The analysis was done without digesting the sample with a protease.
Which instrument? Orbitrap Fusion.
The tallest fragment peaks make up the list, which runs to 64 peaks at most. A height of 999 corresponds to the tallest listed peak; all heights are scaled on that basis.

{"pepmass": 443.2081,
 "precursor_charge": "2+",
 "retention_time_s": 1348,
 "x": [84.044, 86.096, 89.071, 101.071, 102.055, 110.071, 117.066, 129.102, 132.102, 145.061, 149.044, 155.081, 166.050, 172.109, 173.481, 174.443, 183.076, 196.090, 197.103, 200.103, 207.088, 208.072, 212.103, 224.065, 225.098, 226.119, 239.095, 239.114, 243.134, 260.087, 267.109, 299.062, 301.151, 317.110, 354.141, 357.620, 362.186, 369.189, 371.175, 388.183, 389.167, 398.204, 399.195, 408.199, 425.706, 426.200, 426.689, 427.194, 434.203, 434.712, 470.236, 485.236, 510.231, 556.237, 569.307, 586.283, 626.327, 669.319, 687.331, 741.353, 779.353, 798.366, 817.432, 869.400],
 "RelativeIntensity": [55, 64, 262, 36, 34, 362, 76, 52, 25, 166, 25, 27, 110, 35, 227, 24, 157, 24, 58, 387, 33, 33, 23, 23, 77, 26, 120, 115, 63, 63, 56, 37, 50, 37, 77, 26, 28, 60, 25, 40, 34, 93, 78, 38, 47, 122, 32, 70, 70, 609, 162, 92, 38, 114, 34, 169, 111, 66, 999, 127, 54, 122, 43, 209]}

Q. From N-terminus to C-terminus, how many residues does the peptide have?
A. It has 9 residues.

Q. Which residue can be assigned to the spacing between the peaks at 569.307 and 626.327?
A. Observed difference: 57.020. Matching residue: glycine (G). Residue mass: 57.021.

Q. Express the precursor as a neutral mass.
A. 884.402 Da, where the mass equals 2 times (m/z − 1.00728).

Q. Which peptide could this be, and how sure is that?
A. SGDGVTHNV (very strong, 99%)

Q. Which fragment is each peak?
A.
m/z 110.07: imm. H
m/z 145.06: b2
m/z 470.24: y4
m/z 741.35: y7
m/z 798.37: y8
m/z 626.33: y6
m/z 117.07: a2
m/z 434.20: precursor-H2O(2+)
m/z 260.09: b3
m/z 369.19: y3
m/z 317.11: b4
m/z 569.31: y5
m/z 371.18: y7(2+)